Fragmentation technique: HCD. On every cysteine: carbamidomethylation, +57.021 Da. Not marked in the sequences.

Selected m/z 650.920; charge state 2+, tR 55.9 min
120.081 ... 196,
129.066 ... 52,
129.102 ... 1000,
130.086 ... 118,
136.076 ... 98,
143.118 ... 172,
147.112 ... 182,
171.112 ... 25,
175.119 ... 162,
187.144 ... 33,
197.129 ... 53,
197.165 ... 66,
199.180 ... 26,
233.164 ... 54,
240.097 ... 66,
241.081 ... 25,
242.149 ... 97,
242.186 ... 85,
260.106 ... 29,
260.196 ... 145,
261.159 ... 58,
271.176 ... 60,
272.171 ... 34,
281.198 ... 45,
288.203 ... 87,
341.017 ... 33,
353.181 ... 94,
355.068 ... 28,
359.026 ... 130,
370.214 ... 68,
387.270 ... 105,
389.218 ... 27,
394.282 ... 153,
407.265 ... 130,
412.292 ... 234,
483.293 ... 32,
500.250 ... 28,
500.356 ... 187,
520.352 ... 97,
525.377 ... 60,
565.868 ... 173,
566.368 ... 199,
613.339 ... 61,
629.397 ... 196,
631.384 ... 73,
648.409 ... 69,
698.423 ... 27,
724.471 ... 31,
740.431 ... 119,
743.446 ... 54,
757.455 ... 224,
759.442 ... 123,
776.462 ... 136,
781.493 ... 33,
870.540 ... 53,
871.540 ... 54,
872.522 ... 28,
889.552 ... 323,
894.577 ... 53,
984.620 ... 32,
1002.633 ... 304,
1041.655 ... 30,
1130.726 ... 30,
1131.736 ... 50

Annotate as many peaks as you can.
147.112,y1+
260.196,y2+
407.265,y3+
520.352,y4+
648.409,y5+
776.462,y6+
889.552,y7+
1002.633,y8+
1130.726,y9+
565.868,y9++
171.112,b1+
412.292,b3+
525.377,b4+
781.493,b6+
894.577,b7+
1041.655,b8+
129.102,y1-H2O+
130.086,y1-NH3+
242.186,y2-H2O+
631.384,y5-NH3+
759.442,y6-NH3+
872.522,y7-NH3+
281.198,b2-H2O+
394.282,b3-H2O+
143.118,a1+
233.164,internal-LF-CO
242.149,internal-LQ
261.159,internal-LF
389.218,internal-QLF
483.293,internal-LLQQ
120.081,imm(F)
566.368,y9++ iso1

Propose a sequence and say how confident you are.
(+42.01)-KKLLQQLFLK
Probability: 99%
Next best: none close

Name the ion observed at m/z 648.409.
The ion y5+ accounts for m/z 648.409: the last 5 residues (QLFLK), charge 1+.

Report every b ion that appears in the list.
b1, b3, b4, b6, b7 and b8.